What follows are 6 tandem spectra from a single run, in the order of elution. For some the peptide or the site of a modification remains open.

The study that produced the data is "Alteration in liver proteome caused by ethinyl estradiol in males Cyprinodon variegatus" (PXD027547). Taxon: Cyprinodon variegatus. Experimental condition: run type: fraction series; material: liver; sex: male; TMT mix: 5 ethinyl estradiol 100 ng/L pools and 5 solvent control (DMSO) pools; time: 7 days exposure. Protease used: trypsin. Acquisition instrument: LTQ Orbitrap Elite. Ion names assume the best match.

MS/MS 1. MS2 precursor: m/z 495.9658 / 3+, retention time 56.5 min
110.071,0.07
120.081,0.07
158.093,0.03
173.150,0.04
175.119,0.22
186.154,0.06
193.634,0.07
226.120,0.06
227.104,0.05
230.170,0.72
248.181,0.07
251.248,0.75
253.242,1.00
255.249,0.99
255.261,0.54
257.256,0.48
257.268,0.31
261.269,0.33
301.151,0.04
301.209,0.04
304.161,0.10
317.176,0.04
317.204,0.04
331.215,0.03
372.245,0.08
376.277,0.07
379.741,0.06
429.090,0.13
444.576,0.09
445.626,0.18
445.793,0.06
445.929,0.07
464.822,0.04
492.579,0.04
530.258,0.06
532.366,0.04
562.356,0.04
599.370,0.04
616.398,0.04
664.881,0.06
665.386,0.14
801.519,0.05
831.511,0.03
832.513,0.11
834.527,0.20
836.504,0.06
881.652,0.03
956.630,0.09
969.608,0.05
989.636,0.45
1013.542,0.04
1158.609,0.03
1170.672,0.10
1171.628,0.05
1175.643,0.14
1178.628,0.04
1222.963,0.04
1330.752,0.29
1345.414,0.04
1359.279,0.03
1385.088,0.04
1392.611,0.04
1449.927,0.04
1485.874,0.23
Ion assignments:
y1 +R	175.119
y6^2+	379.741
b1 +(+229.16)-A	301.209
b2 +A	372.245
y1-NH3	158.093
p	1485.874
whole tag	230.170
Peptide call: (+229.16)-AASAPTRTLGRR (70%)
Neutral mass: 1484.876 Da

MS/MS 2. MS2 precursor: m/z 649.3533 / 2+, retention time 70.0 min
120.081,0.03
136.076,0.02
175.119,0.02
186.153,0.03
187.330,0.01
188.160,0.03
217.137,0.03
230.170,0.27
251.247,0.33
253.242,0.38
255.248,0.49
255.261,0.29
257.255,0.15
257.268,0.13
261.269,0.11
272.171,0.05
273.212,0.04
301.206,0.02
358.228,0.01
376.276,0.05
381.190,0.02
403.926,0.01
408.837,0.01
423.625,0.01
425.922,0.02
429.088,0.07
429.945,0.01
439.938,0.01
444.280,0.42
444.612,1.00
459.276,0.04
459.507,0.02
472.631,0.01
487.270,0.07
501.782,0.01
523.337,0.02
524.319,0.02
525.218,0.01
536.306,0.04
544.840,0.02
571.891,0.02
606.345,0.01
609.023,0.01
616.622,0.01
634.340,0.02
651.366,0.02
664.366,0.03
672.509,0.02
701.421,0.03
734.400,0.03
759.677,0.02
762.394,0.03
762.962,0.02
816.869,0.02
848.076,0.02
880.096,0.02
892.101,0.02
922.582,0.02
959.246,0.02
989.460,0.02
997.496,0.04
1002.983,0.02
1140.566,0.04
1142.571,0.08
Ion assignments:
y1 +K(+229.16)	376.276
y2 +C(+57.02)	536.306
y3 +Q	664.366
y6 +GEF	997.496
b1 +(+229.16)-A	301.206
b2 +G	358.228
b3 +E	487.270
b4 +F	634.340
b5 +Q	762.394
a1	273.212
a3	459.276
a4	606.345
a5	734.400
imm F	120.081
whole tag	230.170
Peptide call: (+229.16)-AGEFQC(+57.02)K(+229.16) (75%)
Neutral mass: 1296.692 Da

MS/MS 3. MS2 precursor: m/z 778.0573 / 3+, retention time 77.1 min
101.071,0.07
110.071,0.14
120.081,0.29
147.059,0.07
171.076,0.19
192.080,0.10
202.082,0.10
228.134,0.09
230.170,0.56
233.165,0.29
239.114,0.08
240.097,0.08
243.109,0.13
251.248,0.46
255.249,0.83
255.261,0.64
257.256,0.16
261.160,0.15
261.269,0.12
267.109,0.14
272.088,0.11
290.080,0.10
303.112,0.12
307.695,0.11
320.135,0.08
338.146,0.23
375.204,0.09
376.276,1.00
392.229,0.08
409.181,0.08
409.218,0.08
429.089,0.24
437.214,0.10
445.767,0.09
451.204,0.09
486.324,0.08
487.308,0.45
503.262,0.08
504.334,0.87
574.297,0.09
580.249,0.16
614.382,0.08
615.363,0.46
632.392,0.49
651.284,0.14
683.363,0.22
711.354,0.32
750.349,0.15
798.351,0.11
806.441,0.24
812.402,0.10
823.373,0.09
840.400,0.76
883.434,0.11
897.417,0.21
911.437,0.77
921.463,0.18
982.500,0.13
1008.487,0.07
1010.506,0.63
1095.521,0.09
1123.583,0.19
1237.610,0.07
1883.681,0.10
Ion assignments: no ion series assigned
Peptide call: no reliable match
Neutral mass: 2331.150 Da

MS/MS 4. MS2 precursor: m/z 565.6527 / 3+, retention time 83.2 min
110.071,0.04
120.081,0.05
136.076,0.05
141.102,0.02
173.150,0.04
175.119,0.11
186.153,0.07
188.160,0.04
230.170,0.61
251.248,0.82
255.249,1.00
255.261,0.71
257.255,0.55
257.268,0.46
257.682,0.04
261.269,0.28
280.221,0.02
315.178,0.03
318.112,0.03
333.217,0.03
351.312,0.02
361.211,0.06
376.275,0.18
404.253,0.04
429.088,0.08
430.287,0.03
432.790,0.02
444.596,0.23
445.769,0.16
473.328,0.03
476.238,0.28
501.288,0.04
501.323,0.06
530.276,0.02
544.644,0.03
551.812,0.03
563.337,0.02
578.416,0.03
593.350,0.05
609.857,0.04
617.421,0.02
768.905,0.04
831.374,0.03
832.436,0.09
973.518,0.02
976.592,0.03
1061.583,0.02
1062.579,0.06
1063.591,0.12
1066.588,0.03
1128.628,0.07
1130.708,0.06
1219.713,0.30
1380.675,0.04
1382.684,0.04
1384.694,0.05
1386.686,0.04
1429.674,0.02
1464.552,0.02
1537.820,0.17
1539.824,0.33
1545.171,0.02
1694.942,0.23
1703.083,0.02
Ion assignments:
y1 +K(+229.16)	376.275
y3^2+ +MK(+229.16)	432.790
y6 +PEE	1219.713
b1 +(+229.16)-M	361.211
b2 +D	476.238
b5 +PEE	831.374
y4-NH3	976.592
a1	333.217
p	1694.942
whole tag	230.170
Peptide call: (+229.16)-MDPEEMK(+229.16)K(+229.16) (40%)
Neutral mass: 1693.936 Da

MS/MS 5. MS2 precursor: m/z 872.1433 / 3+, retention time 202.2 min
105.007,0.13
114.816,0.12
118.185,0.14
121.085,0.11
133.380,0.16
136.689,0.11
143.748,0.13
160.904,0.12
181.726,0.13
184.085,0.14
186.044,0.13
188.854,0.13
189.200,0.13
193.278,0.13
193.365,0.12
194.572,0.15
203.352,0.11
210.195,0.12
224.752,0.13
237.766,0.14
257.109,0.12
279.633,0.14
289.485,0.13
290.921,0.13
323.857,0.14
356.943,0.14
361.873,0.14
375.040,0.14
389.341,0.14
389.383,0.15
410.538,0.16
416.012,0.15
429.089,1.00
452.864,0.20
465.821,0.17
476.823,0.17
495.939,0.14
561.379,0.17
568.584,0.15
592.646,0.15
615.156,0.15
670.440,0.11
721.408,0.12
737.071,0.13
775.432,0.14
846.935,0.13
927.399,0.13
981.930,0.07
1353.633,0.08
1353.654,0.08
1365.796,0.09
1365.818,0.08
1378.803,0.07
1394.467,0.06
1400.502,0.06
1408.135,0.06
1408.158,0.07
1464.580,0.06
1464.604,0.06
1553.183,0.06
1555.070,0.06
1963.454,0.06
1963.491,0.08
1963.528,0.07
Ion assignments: no ion series assigned
Peptide call: no peptide assigned
Neutral mass: 2613.408 Da

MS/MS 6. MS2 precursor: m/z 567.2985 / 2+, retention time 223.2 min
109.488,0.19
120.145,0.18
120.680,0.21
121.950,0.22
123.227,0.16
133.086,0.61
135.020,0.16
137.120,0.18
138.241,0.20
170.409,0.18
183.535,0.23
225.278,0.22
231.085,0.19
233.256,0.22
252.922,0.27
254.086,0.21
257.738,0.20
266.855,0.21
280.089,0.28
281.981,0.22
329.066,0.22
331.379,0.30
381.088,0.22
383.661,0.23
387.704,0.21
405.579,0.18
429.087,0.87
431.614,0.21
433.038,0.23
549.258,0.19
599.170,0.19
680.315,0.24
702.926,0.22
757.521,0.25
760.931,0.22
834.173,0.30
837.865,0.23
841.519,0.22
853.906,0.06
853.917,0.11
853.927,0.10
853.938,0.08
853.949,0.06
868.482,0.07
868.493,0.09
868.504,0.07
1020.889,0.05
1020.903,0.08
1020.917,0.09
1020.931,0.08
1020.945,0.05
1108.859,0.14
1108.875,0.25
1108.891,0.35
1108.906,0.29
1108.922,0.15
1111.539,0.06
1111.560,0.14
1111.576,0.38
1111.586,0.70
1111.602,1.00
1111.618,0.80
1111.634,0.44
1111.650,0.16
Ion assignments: no ion series assigned
Peptide call: unknown
Neutral mass: 1132.582 Da